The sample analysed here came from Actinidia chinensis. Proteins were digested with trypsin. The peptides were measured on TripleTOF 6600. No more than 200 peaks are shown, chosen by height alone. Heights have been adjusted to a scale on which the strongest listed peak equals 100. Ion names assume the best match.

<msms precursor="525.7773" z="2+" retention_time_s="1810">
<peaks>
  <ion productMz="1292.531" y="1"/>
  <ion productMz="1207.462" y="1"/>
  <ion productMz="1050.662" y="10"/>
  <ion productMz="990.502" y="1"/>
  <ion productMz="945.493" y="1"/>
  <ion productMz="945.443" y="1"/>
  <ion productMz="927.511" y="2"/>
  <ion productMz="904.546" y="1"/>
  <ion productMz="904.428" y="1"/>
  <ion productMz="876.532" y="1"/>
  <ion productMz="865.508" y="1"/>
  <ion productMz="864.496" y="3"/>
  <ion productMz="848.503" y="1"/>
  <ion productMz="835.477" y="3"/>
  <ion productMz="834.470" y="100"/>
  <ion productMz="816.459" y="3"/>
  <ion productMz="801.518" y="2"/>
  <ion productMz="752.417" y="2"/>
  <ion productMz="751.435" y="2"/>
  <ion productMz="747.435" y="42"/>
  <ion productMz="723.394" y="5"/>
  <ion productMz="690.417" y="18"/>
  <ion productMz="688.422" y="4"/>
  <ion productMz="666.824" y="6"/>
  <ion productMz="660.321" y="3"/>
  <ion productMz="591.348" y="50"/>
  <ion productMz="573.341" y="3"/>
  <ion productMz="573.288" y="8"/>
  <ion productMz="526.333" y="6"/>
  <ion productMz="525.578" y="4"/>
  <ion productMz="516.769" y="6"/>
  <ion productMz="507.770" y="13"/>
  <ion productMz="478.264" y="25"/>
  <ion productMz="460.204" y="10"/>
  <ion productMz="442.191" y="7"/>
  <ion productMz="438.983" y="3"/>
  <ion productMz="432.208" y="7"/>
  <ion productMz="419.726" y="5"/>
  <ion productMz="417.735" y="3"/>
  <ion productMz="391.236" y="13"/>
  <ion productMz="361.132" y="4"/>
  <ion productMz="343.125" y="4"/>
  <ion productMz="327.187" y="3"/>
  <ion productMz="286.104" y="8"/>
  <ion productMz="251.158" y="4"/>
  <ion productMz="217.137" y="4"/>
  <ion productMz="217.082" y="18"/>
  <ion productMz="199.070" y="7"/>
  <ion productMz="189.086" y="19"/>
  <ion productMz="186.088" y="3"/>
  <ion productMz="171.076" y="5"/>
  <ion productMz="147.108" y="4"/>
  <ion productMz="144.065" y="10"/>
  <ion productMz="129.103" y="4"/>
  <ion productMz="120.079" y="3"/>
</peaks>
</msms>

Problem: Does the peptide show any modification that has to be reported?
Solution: No modification to report.

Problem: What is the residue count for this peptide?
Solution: The peptide has 10 residues.

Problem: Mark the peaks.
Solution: 391.236 y3; 478.264 y4; 591.348 y5; 690.417 y6; 747.435 y7; 834.470 y8; 417.735 y8++; 217.082 b2; 361.132 b4; 460.204 b5; 573.288 b6; 660.321 b7; 904.428 b9; 129.103 y1-H2O; 573.341 y5-H2O; 816.459 y8-H2O; 199.070 b2-H2O; 286.104 b3-H2O; 343.125 b4-H2O; 442.191 b5-H2O; 189.086 a2; 432.208 a5; 516.769 precursor-H2O++; 120.079 immonium F; 835.477 y8 isotope

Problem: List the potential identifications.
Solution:
#1 DTSGVLSPFK (99%)